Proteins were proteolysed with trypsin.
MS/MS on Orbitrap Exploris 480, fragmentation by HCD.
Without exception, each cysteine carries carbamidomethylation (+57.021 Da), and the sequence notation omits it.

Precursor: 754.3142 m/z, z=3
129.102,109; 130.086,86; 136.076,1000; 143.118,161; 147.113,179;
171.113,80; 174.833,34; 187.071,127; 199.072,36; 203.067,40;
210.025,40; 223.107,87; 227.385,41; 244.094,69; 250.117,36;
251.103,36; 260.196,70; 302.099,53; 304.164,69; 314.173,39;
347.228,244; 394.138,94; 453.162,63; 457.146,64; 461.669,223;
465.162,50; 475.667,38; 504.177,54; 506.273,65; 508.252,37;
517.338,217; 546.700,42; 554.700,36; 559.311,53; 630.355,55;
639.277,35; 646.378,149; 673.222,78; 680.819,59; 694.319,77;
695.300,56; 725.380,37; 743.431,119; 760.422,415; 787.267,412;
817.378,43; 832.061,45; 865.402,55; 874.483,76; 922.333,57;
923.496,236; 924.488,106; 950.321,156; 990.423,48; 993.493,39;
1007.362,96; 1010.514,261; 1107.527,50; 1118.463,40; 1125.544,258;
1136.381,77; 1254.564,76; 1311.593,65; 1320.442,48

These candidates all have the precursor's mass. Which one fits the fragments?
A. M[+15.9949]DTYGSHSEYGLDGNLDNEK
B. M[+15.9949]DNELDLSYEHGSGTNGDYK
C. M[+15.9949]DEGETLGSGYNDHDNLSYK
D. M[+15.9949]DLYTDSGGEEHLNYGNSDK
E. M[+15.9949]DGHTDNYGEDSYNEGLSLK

The answer is M[+15.9949]DGHTDNYGEDSYNEGLSLK, option E. Matched fragment ions of the b and y series: 1 for A, 1 for B, 1 for C, 1 for D and 20 for E.

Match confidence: confident
Peak annotations:
136.076,imm. Y
760.422,y7
787.267,b7
1010.514,y9
1125.544,y10
347.228,y3
923.496,y8
517.338,y5
147.113,y1
143.118,GL-CO internal
950.321,b8
646.378,y6
187.071,GE internal
129.102,y1-H2O
1007.362,b9
394.138,b7(2+)
223.107,SY-CO internal
130.086,y1-NH3
171.113,GL internal
673.222,b6
1136.381,b10
1254.564,y11
260.196,y2
244.094,NE internal
1311.593,y12
457.146,b4
922.333,a8
504.177,b9(2+)
302.099,GED internal
1107.527,y10-H2O
465.162,YGED internal
1320.442,b12-H2O
203.067,DS internal
993.493,y9-NH3
475.667,b8(2+)
199.072,b2-CH4SO
251.103,SY internal